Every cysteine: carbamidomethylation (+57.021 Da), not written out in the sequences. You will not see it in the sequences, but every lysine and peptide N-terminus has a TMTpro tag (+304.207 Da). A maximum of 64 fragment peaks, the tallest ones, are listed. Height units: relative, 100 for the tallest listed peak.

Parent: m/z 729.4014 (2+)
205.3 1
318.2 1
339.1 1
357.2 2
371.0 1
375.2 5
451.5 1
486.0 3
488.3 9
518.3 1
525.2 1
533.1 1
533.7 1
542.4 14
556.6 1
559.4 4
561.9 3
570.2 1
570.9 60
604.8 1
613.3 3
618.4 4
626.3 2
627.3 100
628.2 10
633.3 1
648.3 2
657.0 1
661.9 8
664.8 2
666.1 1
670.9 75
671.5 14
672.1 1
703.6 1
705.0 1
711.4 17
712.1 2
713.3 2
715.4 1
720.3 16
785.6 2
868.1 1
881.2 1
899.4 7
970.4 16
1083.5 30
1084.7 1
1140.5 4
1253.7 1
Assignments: 318.2 (y_3); 375.2 (y_4); 488.3 (y_5); 559.4 (y_6); 626.3 (b_3); 713.3 (b_4); 899.4 (b_5); 970.4 (b_6); 1083.5 (b_7); 1140.5 (b_8); 1253.7 (b_9); 357.2 (y_4-H2O); 720.3 (prec-H2O++)
Ranked matches:
1. GYTSWAIGLSV (0.99)
Modified residues: only the fixed ones
Chemical formula: C62[13C]7H105N13[15N]2O19
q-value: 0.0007
Peptide ends: one end was not made by the enzyme
Residues the ladder does not order: G1-T3, S10-V11

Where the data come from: Organism: Mus musculus. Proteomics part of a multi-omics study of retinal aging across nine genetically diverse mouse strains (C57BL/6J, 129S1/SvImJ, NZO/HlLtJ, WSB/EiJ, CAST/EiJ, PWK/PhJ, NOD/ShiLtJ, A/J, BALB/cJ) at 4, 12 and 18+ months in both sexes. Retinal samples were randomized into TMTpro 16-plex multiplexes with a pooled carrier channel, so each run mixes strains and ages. Digestion: trypsin. The peptide ions were fragmented by CID; the mass spectrometer was Orbitrap Eclipse. Fragment m/z values are accurate only to about 0.5.